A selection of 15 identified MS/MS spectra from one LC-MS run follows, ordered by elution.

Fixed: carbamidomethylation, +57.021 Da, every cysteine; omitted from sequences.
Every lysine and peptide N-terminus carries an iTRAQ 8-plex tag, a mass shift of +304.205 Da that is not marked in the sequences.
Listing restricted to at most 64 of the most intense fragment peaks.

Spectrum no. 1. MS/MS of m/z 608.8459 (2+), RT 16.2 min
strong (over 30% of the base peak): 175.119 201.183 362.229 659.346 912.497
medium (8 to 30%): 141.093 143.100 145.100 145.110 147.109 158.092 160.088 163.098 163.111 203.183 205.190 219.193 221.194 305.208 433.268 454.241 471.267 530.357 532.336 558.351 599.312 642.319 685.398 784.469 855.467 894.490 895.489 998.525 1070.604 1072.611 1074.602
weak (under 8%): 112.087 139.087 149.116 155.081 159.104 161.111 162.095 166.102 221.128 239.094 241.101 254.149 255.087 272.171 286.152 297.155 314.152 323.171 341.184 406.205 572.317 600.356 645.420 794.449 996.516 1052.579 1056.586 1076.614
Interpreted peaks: {"175.119": "y(1) +R", "406.205": "y(4) +SGS", "659.346": "y(7) +PGV", "855.467": "y(9) +PV", "362.229": "b(1) +G", "558.351": "b(3) +PV", "158.092": "y(1)-17", "642.319": "y(7)-17", "530.357": "a(3)", "254.149": "int(VPG)", "341.184": "int(PGVS)", "112.087": "immonium R-17"}
Candidate: GPVPGVSGSR
Confidence: very likely, 90%
Modifications: only the fixed ones
Chemical formula: C45[13C]7H89N16[15N]O16
Precursor mass error: -8.7 ppm
Bond coverage: 4 of 9
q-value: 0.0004
Taxon: Microcystis aeruginosa
Measured neutral mass: 1215.677 Da

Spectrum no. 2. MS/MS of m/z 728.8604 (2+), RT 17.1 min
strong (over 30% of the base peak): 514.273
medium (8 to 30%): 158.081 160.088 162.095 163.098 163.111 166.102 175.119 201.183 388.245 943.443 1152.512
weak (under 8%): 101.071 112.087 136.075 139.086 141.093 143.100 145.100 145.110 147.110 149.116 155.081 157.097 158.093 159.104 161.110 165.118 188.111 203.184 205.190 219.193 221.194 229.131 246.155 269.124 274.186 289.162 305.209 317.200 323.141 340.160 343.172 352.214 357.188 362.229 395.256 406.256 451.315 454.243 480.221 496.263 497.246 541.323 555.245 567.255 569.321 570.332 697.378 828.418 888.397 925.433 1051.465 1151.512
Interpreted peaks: {"175.119": "y(1) +R", "246.155": "y(2) +A", "514.273": "y(5) +PGN", "888.397": "y(8) +QMD", "1051.465": "y(9) +Y", "406.256": "b(1) +T", "569.321": "b(2) +Y", "697.378": "b(3) +Q", "828.418": "b(4) +M", "943.443": "b(5) +D", "158.093": "y(1)-17", "229.131": "y(2)-17", "343.172": "y(3)-17", "497.246": "y(5)-17", "925.433": "b(5)-18", "541.323": "a(2)", "155.081": "int(PG)", "269.124": "int(PGN)", "340.160": "int(PGNA)", "101.071": "immonium Q", "112.087": "immonium R-17", "136.075": "immonium Y", "305.209": "whole tag"}
Candidate: TYQMDPGNAR
Confidence: near certain, 99%
Modifications: only the fixed ones
Chemical formula: C54[13C]7H97N18[15N]O20S
Precursor mass error: -1.4 ppm
Bond coverage: 7 of 9
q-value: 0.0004
Taxon: Microcystis aeruginosa
Measured neutral mass: 1455.706 Da

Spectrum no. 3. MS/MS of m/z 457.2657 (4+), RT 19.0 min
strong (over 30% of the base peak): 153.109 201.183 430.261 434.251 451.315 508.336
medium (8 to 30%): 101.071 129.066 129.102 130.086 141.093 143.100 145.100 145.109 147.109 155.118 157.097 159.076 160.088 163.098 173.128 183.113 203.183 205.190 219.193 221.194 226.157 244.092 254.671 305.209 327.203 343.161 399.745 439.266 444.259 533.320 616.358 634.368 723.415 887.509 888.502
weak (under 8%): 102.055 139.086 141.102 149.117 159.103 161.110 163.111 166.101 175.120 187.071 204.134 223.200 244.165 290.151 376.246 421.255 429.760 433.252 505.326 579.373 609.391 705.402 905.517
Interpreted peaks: {"451.315": "y(1) +K", "508.336": "y(2) +G", "254.671": "y(2)^2+", "579.373": "y(3) +A", "434.251": "b(1) +E", "533.320": "b(2) +V", "634.368": "b(3) +T", "705.402": "b(4) +A", "905.517": "b(6) +SL", "616.358": "b(3)-18", "887.509": "b(6)-18", "505.326": "a(2)", "244.092": "int(GAD)", "343.161": "int(VGAD)", "102.055": "immonium E", "305.209": "whole tag"}
Candidate: EVTASLVGADAGK
Confidence: near certain, 99%
Modifications: only the fixed ones
Chemical formula: C65[13C]14H136N20[15N]2O26
Precursor mass error: -3.8 ppm
Bond coverage: 8 of 12
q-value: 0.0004
Taxon: Microcystis aeruginosa
Measured neutral mass: 1825.034 Da

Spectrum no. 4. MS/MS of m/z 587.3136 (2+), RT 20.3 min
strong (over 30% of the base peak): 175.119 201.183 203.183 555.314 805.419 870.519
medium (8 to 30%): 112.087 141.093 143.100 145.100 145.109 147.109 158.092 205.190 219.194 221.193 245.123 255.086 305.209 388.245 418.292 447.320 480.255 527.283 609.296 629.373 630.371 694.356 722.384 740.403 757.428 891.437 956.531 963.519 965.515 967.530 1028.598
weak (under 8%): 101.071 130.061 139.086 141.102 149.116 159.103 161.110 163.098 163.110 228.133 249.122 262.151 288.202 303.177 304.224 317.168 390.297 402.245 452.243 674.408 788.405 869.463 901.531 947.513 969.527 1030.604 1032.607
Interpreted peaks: {"175.119": "y(1) +R", "262.151": "y(2) +S", "480.255": "y(4) +FA", "609.296": "y(5) +E", "722.384": "y(6) +I", "452.243": "b(1) +M(+15.99)", "158.092": "y(1)-17", "245.123": "y(2)-17", "630.371": "b(3)-64", "555.314": "parent-64^2+", "112.087": "immonium R-17"}
Candidate: M(+15.99)IEFASR
Confidence: near certain, 99%
Modifications: oxidation on M1
Chemical formula: C44[13C]7H84N13[15N]O15S
Precursor mass error: -3.4 ppm
Bond coverage: 5 of 6
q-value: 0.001
Taxon: Microcystis aeruginosa
Measured neutral mass: 1172.613 Da

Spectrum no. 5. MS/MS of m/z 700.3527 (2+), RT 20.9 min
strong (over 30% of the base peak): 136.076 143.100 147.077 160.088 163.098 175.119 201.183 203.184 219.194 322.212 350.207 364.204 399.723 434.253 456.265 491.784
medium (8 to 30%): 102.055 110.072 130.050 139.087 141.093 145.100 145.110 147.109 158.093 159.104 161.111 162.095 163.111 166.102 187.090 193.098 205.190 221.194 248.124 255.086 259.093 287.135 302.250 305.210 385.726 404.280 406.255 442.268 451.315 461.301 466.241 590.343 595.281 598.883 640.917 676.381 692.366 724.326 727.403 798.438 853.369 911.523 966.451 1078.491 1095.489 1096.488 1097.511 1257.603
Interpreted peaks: {"175.119": "y(1) +R", "466.241": "y(4) +AGY", "595.281": "y(5) +E", "724.326": "y(6) +E", "853.369": "y(7) +E", "966.451": "y(8) +L", "434.253": "b(1) +E", "676.381": "b(3) +LE", "158.093": "y(1)-17", "102.055": "immonium E", "136.076": "immonium Y", "305.210": "whole tag"}
Candidate: ELEEEAGYR
Confidence: near certain, 99%
Modifications: only the fixed ones
Chemical formula: C53[13C]7H94N15[15N]O22
Precursor mass error: -1.8 ppm
Bond coverage: 6 of 8
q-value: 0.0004
Taxon: Microcystis aeruginosa
Measured neutral mass: 1398.691 Da

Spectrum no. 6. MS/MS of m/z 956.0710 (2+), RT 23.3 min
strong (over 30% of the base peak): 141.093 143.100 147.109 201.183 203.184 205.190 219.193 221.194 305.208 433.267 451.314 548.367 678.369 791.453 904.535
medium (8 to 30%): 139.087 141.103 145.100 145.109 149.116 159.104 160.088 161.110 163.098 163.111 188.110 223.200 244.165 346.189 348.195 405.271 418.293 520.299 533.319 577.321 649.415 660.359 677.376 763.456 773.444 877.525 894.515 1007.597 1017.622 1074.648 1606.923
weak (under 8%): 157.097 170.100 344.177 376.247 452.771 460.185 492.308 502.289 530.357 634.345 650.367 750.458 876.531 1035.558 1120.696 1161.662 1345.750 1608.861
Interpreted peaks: {"451.314": "y(1) +K", "548.367": "y(2) +P", "649.415": "y(3) +T", "750.458": "y(4) +T", "894.515": "y(6) +GS", "1007.597": "y(7) +L", "433.267": "b(1) +Q", "520.299": "b(2) +S", "577.321": "b(3) +G", "678.369": "b(4) +T", "791.453": "b(5) +I", "904.535": "b(6) +L", "1017.622": "b(7) +L", "1074.648": "b(8) +G", "1161.662": "b(9) +S", "530.357": "y(2)-18", "502.289": "b(2)-18", "660.359": "b(4)-18", "773.444": "b(5)-18", "1345.750": "b(11)-18", "405.271": "a(1)", "492.308": "a(2)", "763.456": "a(5)", "305.208": "whole tag"}
Candidate: QSGTILLGSTTPK
Confidence: near certain, 99%
Modifications: only the fixed ones
Chemical formula: C70[13C]14H147N21[15N]2O26
Precursor mass error: -1.2 ppm
Bond coverage: 12 of 12
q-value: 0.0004
Taxon: Microcystis aeruginosa
Measured neutral mass: 1910.127 Da

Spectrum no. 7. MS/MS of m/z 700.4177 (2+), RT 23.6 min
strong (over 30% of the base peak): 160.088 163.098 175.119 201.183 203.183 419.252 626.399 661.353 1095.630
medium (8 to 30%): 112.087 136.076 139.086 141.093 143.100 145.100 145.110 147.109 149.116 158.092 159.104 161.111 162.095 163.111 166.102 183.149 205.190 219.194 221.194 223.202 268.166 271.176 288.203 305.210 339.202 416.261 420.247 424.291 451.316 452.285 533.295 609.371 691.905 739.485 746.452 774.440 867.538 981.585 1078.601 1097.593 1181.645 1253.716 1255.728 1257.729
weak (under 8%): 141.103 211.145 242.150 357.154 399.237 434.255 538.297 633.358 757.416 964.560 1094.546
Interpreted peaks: {"175.119": "y(1) +R", "288.203": "y(2) +I", "416.261": "y(4) +GA", "626.399": "y(6) +PL", "739.485": "y(7) +L", "867.538": "y(8) +Q", "981.585": "y(9) +N", "419.252": "b(1) +N", "533.295": "b(2) +N", "661.353": "b(3) +Q", "774.440": "b(4) +L", "158.092": "y(1)-17", "271.176": "y(2)-17", "399.237": "y(4)-17", "609.371": "y(6)-17", "964.560": "y(9)-17", "757.416": "b(4)-17", "633.358": "a(3)", "691.905": "parent-17^2+", "183.149": "int(LP-28)", "211.145": "int(LP)", "242.150": "int(QL)", "268.166": "int(PLG)", "339.202": "int(QLP)", "452.285": "int(QLPL)", "112.087": "immonium R-17", "305.210": "whole tag"}
Candidate: NNQLPLGAIR
Confidence: near certain, 99%
Modifications: only the fixed ones
Chemical formula: C54[13C]7H106N19[15N]O17
Precursor mass error: -3.0 ppm
Bond coverage: 7 of 9
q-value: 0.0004
Taxon: Microcystis aeruginosa
Measured neutral mass: 1398.821 Da

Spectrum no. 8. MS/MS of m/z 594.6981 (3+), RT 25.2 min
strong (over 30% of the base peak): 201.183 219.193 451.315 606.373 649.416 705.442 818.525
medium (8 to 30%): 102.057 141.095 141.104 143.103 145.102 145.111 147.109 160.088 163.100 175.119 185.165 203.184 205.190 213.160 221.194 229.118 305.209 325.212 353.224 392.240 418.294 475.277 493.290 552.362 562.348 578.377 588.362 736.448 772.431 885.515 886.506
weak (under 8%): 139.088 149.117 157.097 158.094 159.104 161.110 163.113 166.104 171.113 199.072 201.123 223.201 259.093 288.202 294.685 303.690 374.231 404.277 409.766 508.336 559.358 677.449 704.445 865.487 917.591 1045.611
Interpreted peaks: {"451.315": "y(1) +K", "552.362": "y(2) +T", "649.416": "y(3) +P", "325.212": "y(3)^2+", "736.448": "y(4) +S", "865.487": "y(5) +E", "392.240": "b(1) +S", "493.290": "b(2) +T", "606.373": "b(3) +L", "705.442": "b(4) +V", "818.525": "b(5) +I", "917.591": "b(6) +V", "475.277": "b(2)-18", "588.362": "b(3)-18", "578.377": "a(3)", "677.449": "a(4)", "185.165": "int(LV-28)", "201.123": "int(VE-28)", "213.160": "int(LV)", "229.118": "int(VE)", "305.209": "whole tag"}
Candidate: STLVIVESPTK
Confidence: near certain, 99%
Modifications: only the fixed ones
Chemical formula: C66[13C]14H140N18[15N]2O24
Precursor mass error: -2.0 ppm
Bond coverage: 10 of 10
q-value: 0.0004
Taxon: Microcystis aeruginosa
Measured neutral mass: 1781.072 Da

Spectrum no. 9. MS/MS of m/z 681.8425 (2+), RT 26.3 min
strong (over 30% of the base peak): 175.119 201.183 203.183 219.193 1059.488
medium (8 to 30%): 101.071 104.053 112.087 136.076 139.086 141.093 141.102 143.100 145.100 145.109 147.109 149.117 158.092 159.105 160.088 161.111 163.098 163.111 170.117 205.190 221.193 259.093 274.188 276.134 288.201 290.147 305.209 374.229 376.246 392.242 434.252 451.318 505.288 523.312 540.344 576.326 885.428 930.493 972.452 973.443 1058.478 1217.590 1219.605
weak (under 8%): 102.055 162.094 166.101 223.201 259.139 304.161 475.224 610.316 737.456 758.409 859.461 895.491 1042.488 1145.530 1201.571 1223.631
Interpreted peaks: {"175.119": "y(1) +R", "392.242": "b(1) +S", "610.316": "b(3) +SM", "885.428": "b(5) +FQ", "158.092": "y(1)-17", "259.139": "y(2)-17", "101.071": "immonium Q", "104.053": "immonium M", "112.087": "immonium R-17"}
Candidate: SSMFQMATR
Confidence: near certain, 98%
Modifications: only the fixed ones
Chemical formula: C50[13C]7H95N16[15N]O17S2
Precursor mass error: -2.5 ppm
Bond coverage: 4 of 8
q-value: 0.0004
Taxon: Microcystis aeruginosa
Measured neutral mass: 1361.670 Da

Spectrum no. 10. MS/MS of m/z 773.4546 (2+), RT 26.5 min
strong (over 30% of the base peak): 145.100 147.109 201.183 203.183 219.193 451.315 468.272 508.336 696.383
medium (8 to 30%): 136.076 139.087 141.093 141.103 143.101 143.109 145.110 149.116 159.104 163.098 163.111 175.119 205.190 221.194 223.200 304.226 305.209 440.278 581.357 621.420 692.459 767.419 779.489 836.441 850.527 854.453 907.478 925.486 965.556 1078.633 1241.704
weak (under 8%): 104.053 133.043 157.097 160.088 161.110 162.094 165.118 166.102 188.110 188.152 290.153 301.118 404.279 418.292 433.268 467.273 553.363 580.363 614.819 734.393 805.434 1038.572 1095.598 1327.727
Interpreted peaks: {"451.315": "y(1) +K", "508.336": "y(2) +G", "621.420": "y(3) +L", "692.459": "y(4) +A", "779.489": "y(5) +S", "850.527": "y(6) +A", "965.556": "y(7) +D", "1078.633": "y(8) +L", "468.272": "b(1) +Y", "581.357": "b(2) +L", "696.383": "b(3) +D", "767.419": "b(4) +A", "854.453": "b(5) +S", "925.486": "b(6) +A", "1038.572": "b(7) +L", "1095.598": "b(8) +G", "836.441": "b(5)-18", "907.478": "b(6)-18", "440.278": "a(1)", "553.363": "a(2)", "136.076": "immonium Y", "305.209": "whole tag"}
Candidate: YLDASALGK
Confidence: near certain, 99%
Modifications: only the fixed ones
Chemical formula: C56[13C]14H116N16[15N]2O20
Precursor mass error: -5.0 ppm
Bond coverage: 8 of 8
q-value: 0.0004
Taxon: Microcystis aeruginosa
Measured neutral mass: 1544.895 Da

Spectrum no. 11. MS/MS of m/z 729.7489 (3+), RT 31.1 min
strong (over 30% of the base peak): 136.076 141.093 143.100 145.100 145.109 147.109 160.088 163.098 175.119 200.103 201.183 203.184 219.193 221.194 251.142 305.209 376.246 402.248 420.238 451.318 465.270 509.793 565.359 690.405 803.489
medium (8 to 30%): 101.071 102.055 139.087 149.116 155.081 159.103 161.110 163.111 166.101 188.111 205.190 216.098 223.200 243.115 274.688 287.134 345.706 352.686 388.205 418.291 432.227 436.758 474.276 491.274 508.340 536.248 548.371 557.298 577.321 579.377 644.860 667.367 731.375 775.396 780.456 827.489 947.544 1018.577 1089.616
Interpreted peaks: {"451.318": "y(1) +K", "508.340": "y(2) +G", "579.377": "y(3) +A", "667.367": "b(3) +SQF", "780.456": "b(4) +L", "101.071": "immonium Q"}
Candidate: SQFLATGQGGIMIAGK
Confidence: very likely, 90%
Modifications: only the fixed ones
Chemical formula: C83[13C]14H163N25[15N]2O27S
Precursor mass error: -4.3 ppm
Bond coverage: 5 of 15
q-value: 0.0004
Taxon: Microcystis aeruginosa
Measured neutral mass: 2186.225 Da

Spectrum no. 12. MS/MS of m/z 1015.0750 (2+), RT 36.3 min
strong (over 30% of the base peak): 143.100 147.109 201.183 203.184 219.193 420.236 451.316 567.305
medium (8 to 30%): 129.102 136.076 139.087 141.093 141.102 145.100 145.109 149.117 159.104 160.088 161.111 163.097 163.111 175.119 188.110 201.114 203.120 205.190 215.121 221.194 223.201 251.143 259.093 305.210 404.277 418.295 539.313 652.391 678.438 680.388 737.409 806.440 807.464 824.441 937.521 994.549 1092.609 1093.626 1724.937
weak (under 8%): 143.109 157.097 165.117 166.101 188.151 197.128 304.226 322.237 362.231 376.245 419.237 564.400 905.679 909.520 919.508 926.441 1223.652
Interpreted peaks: {"451.316": "y(1) +K", "564.400": "y(2) +L", "678.438": "y(4) +GG", "1092.609": "y(8)", "420.236": "b(1) +D", "567.305": "b(2) +F", "680.388": "b(3) +L", "737.409": "b(4) +G", "824.441": "b(5) +S", "937.521": "b(6) +L", "994.549": "b(7) +G", "919.508": "b(6)-18", "539.313": "a(2)", "652.391": "a(3)", "305.210": "whole tag"}
Candidate: DFLGSLGVEEGGLK
Confidence: near certain, 99%
Modifications: only the fixed ones
Chemical formula: C77[13C]14H149N21[15N]2O28
Precursor mass error: +0.1 ppm
Bond coverage: 10 of 13
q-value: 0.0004
Taxon: Microcystis aeruginosa
Measured neutral mass: 2028.135 Da

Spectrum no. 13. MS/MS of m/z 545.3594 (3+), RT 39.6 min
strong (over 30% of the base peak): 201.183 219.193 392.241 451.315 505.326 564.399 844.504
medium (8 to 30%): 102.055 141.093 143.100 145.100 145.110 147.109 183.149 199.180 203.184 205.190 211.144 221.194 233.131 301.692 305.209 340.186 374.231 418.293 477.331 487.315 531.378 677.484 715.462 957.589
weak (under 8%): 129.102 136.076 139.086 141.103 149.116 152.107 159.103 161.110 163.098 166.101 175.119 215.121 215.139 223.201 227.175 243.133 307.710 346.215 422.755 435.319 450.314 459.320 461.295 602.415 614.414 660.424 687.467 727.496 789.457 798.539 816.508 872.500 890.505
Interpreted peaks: {"451.315": "y(1) +K", "564.399": "y(2) +I", "677.484": "y(3) +L", "392.241": "b(1) +S", "505.326": "b(2) +I", "715.462": "b(4) +PL", "844.504": "b(5) +E", "957.589": "b(6) +I", "487.315": "b(2)-18", "477.331": "a(2)", "687.467": "a(4)", "816.508": "a(5)", "183.149": "int(IP-28)", "199.180": "int(IL-28)", "211.144": "int(IP)", "215.139": "int(LE-28)", "227.175": "int(IL)", "243.133": "int(LE)", "340.186": "int(PLE)", "102.055": "immonium E", "305.209": "whole tag"}
Candidate: SIPLEILIK
Confidence: near certain, 99%
Modifications: only the fixed ones
Chemical formula: C63[13C]14H136N16[15N]2O19
Precursor mass error: -4.6 ppm
Bond coverage: 7 of 8
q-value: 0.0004
Taxon: Microcystis aeruginosa
Measured neutral mass: 1633.056 Da

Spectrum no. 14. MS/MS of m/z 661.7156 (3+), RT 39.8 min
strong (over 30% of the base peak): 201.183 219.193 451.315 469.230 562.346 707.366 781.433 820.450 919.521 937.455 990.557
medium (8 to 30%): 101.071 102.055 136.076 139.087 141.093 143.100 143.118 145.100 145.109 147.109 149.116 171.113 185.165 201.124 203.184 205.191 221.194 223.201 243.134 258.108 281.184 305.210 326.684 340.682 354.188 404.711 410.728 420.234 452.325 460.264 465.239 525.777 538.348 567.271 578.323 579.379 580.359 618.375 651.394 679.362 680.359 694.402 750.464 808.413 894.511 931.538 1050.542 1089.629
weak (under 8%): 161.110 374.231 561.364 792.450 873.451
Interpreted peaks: {"451.315": "y(1) +K", "579.379": "y(2) +Q", "694.402": "y(3) +D", "781.433": "y(4) +S", "894.511": "y(5) +L", "465.239": "b(1) +C", "578.323": "b(2) +L", "707.366": "b(3) +E", "820.450": "b(4) +L", "919.521": "b(5) +V", "990.557": "b(6) +A", "1089.629": "b(7) +V", "561.364": "y(2)-18", "562.346": "y(2)-17", "679.362": "a(3)", "792.450": "a(4)", "101.071": "immonium Q", "102.055": "immonium E", "305.210": "whole tag"}
Candidate: CLELVAVLSDQK
Confidence: near certain, 99%
Modifications: only the fixed ones
Chemical formula: C73[13C]14H151N21[15N]2O26S
Precursor mass error: -4.1 ppm
Bond coverage: 11 of 11
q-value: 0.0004
Taxon: Microcystis aeruginosa
Measured neutral mass: 1982.125 Da
Likely also present: M(+15.99)DLQELLAVAEK (3+, m/z 662.04): b(2) 567.271, y(2) 580.359, y(3) 651.394, b(3) 680.359, y(4) 750.464, b(4) 808.413, b(5) 937.455, b(6) 1050.542

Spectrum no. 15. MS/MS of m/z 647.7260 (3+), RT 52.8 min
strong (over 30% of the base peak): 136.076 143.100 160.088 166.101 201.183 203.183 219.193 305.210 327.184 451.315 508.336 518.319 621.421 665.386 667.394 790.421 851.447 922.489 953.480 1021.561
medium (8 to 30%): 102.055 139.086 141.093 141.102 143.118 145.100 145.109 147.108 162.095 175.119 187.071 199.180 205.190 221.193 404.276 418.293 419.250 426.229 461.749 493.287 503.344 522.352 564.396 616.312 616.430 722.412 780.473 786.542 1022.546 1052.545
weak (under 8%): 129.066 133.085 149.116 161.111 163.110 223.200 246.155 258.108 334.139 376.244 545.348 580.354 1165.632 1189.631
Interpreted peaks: {"451.315": "y(1) +K", "508.336": "y(2) +G", "621.421": "y(3) +L", "419.250": "b(1) +N", "518.319": "b(2) +V", "665.386": "b(3) +F", "722.412": "b(4) +G", "851.447": "b(5) +E", "922.489": "b(6) +A", "1021.561": "b(7) +V", "246.155": "y(2)-17^2+", "1189.631": "b(9)-18", "258.108": "int(GEA)", "334.139": "int(FGE)", "102.055": "immonium E", "305.210": "whole tag"}
Candidate: NVFGEAVVSLLGK
Confidence: near certain, 99%
Modifications: only the fixed ones
Chemical formula: C75[13C]14H149N21[15N]2O24
Precursor mass error: +0.3 ppm
Bond coverage: 10 of 12
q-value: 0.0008
Taxon: Microcystis aeruginosa
Measured neutral mass: 1940.156 Da

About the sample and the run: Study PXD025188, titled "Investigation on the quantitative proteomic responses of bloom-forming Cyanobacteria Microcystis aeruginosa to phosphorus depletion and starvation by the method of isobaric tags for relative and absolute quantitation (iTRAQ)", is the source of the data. Sample: Microcystis aeruginosa. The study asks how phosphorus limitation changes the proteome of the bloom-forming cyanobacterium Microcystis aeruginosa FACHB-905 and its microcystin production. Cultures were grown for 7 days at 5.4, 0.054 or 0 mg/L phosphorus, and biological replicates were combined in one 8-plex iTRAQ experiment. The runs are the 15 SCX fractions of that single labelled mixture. Sample details: strain: FACHB-905; material: cells; medium: BG-11 with varied phosphorus; time: 7 days; mixed conditions: phosphorus 5.4 mg/L (2 replicates), 0.054 mg/L (3 replicates), 0 mg/L (3 replicates); fraction: SCX fraction 5. Digestion: trypsin. Recorded with HCD fragmentation (instrument: Q Exactive HF).